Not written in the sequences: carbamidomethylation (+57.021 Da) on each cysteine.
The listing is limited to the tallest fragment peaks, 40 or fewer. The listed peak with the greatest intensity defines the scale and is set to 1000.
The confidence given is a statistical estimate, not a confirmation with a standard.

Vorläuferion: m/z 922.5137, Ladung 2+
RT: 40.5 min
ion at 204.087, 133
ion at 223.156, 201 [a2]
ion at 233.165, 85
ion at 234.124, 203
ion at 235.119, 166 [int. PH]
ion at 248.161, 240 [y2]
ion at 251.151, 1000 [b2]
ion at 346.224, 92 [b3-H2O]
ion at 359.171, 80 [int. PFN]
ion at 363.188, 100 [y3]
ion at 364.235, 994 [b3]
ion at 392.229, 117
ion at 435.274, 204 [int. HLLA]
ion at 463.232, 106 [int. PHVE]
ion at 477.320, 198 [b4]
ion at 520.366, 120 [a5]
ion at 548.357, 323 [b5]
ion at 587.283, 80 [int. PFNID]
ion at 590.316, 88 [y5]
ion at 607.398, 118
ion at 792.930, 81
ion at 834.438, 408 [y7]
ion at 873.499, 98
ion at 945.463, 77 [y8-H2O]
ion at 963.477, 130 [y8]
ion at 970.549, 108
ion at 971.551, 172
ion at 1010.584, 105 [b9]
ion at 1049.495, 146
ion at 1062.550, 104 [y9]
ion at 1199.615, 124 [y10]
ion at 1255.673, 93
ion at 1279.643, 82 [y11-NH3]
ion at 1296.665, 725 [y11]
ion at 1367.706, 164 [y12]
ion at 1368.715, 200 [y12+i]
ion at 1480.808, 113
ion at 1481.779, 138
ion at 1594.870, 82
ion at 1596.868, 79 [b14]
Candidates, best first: {"LHLLAPHVEPFNIDTK": "very high"}
Calculated monoisotopic mass: 1842.9992 Da | Precursor error: +7.4 ppm | Matched intensity: 79% | Bonds covered: 11 of 15 | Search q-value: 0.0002 | From protein: Apolipophorin isoform X1 (LOC113521068, A0A6J1X726) | Organism: Galleria mellonella | Neutral mass: 1843.013 Da

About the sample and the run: The sample is from Galleria mellonella. The sample: material: saliva; time: larva; medium: beeswax. Protease for the digest: trypsin. The peptides were measured on Q Exactive HF.